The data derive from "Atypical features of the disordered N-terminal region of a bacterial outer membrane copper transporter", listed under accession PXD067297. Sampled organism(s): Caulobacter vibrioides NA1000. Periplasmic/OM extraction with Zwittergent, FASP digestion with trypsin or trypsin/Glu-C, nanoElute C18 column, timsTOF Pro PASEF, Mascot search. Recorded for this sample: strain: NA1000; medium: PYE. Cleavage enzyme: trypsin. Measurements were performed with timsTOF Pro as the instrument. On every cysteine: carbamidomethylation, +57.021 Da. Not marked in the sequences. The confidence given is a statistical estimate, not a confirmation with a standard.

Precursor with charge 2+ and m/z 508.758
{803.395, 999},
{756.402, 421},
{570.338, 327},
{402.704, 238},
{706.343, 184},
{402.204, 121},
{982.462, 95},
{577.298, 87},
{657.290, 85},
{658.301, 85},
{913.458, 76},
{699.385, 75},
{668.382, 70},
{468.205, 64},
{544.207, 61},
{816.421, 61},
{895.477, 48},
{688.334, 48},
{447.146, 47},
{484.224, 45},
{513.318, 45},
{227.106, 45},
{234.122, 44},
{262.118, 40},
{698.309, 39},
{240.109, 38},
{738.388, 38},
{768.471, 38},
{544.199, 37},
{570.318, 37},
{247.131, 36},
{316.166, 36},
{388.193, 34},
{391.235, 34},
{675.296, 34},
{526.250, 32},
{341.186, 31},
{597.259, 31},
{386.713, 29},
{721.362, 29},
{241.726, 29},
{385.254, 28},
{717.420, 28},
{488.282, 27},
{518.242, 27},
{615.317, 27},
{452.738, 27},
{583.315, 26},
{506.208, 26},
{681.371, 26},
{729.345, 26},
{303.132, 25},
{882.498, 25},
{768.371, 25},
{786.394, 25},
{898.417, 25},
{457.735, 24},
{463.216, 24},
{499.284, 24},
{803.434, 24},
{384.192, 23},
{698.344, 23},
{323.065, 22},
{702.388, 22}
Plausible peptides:
- NVPEGEMIK (0.99)
Modifications: none
Molecular formula: C43H73N11O15S
Calculated mass: 1015.5008 Da
Share of listed intensity explained: 35%
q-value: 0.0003
Protein match: Peptidase, M16 family (CCNA_02721, A0A0H3CCX1)
Location: 132-140
Stretches of unproven order: N1-V2, G5-E6, M7-K9
Ion assignments:
- 391.235: y3+
- 577.298: y5+
- 706.343: y6+
- 803.395: y7+
- 402.204: y7++
- 688.334: y6-H2O+
- 544.207: internal PEGEM
- 657.290: internal PEGEMI